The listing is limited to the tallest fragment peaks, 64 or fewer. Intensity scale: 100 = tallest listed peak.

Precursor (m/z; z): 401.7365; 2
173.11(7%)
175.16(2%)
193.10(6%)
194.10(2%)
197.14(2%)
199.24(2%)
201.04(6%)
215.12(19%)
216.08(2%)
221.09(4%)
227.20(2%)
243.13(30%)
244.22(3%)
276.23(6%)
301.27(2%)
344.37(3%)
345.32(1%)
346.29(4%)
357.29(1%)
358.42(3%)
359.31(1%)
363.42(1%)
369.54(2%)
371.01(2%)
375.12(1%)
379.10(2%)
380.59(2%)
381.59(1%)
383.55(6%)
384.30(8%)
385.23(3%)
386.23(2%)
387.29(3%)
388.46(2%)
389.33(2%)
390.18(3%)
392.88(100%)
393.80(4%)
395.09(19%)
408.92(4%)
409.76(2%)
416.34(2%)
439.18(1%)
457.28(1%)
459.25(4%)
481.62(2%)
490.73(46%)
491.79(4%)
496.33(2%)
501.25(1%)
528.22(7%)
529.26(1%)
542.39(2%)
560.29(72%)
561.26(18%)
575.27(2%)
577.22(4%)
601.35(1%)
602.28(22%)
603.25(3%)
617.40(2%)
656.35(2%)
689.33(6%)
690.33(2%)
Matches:
1. LETLAQK [0.99]
Modified residues: none
Theoretical neutral mass: 801.4596 Da
Stretches of unproven order: Q6-K7
Ions assigned:
173.11(7%) ?
175.16(2%) ?
193.10(6%) ?
194.10(2%) ?
197.14(2%) ?
199.24(2%) ?
201.04(6%) ?
215.12(19%) a2
216.08(2%) ?
221.09(4%) ?
227.20(2%) ?
243.13(30%) b2
244.22(3%) ?
276.23(6%) ?
301.27(2%) ?
344.37(3%) ?
345.32(1%) ?
346.29(4%) y3
357.29(1%) ?
358.42(3%) ?
359.31(1%) ?
363.42(1%) ?
369.54(2%) ?
371.01(2%) ?
375.12(1%) ?
379.10(2%) ?
380.59(2%) ?
381.59(1%) ?
383.55(6%) ?
384.30(8%) ?
385.23(3%) ?
386.23(2%) ?
387.29(3%) ?
388.46(2%) ?
389.33(2%) ?
390.18(3%) ?
392.88(100%) p-18^2+
393.80(4%) ?
395.09(19%) ?
408.92(4%) ?
409.76(2%) ?
416.34(2%) ?
439.18(1%) ?
457.28(1%) ?
459.25(4%) y4
481.62(2%) ?
490.73(46%) ?
491.79(4%) ?
496.33(2%) ?
501.25(1%) ?
528.22(7%) b5
529.26(1%) b5 13C
542.39(2%) ?
560.29(72%) y5
561.26(18%) y5 13C
575.27(2%) ?
577.22(4%) ?
601.35(1%) ?
602.28(22%) ?
603.25(3%) ?
617.40(2%) ?
656.35(2%) ?
689.33(6%) y6
690.33(2%) y6 13C

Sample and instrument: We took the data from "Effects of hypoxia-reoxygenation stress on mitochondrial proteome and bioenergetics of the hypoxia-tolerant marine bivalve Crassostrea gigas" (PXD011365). Species sampled: Magallana gigas. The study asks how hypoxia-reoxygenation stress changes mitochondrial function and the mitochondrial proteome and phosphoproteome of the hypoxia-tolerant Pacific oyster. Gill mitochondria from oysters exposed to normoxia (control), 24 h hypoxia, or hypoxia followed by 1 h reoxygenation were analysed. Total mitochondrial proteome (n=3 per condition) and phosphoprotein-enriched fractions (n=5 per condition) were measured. The sample: material: gill mitochondria; extract: phosphoprotein-enriched mitochondrial proteins. Proteins were proteolysed with trypsin. Fragment masses are of low resolution, good to about 0.5 m/z.